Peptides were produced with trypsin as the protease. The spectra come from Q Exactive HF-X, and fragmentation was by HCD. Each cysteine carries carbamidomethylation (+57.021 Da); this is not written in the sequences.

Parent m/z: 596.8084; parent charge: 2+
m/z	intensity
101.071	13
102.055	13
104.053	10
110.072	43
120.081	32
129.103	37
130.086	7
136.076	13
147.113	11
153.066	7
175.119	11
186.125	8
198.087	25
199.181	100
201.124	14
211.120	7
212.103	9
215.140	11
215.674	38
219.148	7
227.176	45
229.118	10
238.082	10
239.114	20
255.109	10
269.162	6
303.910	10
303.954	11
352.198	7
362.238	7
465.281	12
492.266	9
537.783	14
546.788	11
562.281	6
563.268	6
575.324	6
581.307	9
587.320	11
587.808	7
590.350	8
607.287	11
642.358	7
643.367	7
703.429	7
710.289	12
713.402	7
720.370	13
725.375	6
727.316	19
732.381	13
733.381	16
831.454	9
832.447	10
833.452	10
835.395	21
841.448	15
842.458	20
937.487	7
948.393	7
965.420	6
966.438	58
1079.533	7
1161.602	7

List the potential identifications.
LLMDLDVSMR
Conf.: 99%

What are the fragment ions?
imm M at 104.053; y1 at 175.119; a2 at 199.181; b2 at 227.176; y4 at 492.266; prec-H2O(2+) at 587.808; y5 at 607.287; y6 at 720.370; y7 at 835.395; y8 at 966.438; y9 at 1079.533

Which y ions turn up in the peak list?
y1, y4, y5, y6, y7, y8 and y9.

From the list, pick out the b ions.
b2.